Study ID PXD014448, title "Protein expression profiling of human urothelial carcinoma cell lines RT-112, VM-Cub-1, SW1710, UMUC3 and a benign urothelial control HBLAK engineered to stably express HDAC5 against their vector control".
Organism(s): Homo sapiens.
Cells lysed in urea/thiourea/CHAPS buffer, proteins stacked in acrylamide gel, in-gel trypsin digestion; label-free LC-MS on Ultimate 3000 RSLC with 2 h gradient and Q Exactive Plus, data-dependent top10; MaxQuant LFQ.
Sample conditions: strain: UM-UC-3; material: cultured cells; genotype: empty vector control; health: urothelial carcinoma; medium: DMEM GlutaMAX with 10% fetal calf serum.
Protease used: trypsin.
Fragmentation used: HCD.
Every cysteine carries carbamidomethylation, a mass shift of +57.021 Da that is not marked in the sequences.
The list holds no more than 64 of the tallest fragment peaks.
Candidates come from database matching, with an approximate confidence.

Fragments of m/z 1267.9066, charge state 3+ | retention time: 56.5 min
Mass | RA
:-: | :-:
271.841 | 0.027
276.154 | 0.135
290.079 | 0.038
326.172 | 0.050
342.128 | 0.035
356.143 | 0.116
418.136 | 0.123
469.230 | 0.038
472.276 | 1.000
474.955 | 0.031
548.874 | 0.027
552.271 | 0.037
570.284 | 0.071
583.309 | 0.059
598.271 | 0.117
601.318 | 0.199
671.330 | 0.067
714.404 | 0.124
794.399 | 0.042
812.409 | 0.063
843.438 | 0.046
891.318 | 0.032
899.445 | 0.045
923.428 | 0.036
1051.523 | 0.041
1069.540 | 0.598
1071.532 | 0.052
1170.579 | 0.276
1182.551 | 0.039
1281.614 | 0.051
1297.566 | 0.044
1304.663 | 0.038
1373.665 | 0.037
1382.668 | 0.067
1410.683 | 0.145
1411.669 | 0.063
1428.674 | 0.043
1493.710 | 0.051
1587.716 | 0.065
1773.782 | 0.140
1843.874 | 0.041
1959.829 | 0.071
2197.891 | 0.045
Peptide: EVTKGPAESPDEGITTTEGEGECEQTPEELEPVEK (90%)
Elemental formula: C157H249N39O68S | Precursor mass error: +0.9 ppm | Intensity explained: 85% | Bonds covered: 14 of 34 | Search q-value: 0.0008 | From protein: Microtubule-associated protein 1B (MAP1B, P46821) | Taxon: Homo sapiens | Residues the ladder does not order: E1-E8, P10-G13, T15-E18, G19-E20, G21-E22, C23-Q25, P27-E28, P32-V33, E34-K35
Interpreted peaks: {"y4": 472.276, "y9": 1069.540, "y10": 1170.579, "y5": 601.318, "b14": 1410.683, "y15": 1773.782, "y2": 276.154, "y6": 714.404, "int(CEQ)": 418.136, "int(PEELE)": 598.271, "int(PEE)": 356.143, "y17": 1959.829, "a14": 1382.668, "y13": 1587.716, "b8": 812.409, "y5-H2O": 583.309, "y11-NH3": 1281.614, "b15-H2O": 1493.710, "int(EPV)": 326.172, "y7": 843.438, "b9": 899.445, "b13": 1297.566, "b8-H2O": 794.399, "y9-H2O": 1051.523, "int(EC)": 290.079, "int(PEEL)": 469.230, "int(PDE)": 342.128}